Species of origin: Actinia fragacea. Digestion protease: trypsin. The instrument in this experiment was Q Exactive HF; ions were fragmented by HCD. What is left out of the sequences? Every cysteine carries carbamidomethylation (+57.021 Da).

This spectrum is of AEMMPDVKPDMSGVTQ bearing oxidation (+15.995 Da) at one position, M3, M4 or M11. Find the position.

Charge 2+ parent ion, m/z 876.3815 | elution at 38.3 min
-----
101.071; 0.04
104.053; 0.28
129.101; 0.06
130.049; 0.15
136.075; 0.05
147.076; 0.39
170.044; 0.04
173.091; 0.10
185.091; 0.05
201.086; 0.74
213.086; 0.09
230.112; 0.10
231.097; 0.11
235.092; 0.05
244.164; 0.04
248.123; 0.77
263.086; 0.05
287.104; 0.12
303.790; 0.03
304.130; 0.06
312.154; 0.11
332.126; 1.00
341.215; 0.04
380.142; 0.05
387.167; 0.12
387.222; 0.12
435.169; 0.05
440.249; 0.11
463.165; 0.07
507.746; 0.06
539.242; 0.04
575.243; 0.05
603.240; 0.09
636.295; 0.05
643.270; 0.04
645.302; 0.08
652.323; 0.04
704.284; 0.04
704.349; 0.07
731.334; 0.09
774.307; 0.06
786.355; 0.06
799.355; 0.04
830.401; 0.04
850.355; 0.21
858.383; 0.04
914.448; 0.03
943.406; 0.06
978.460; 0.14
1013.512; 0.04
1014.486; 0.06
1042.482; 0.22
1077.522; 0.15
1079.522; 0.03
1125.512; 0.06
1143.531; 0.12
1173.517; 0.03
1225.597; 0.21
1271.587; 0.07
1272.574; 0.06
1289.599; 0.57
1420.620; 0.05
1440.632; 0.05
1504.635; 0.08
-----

The modification lies on M11, hence AEMMPDVKPDM[+15.9949]SGVTQ. Take y8 at 850.355, y10 at 1077.522 and y12 at 1289.599: this evidence fits M11 and not M4. Evidence: b3 at 332.126, y8 at 850.355 and y12 at 1289.599. Fits M11. Does not fit M3.

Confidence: probable, 90%
Next best: AEMMPDVKP[+15.9949]DMSGVTQ (unlikely, 5%)
Fragment assignments for the first candidate:
332.13	b3
248.12	y2
201.09	b2
1289.60	y12
147.08	y1
104.05	imm(M)
850.36	y8
1225.60	y12-CH4SO
1077.52	y10
130.05	y1-NH3
978.46	y9
312.15	int PDV
440.25	int PDVK
231.10	y2-NH3
173.09	a2
230.11	y2-H2O
213.09	int PD
603.24	int PDM[+15.9949]SGV
645.30	y12^2+
1504.64	b14
463.17	b4
1271.59	y12-H2O
774.31	b7
304.13	a3
1272.57	y12-NH3
786.36	y8-CH4SO
435.17	a4
263.09	int MM
185.09	int PD-CO
235.09	int MM-CO
636.30	y12-H2O^2+
652.32	int PDVKPD
101.07	imm(Q)
914.45	y9-CH4SO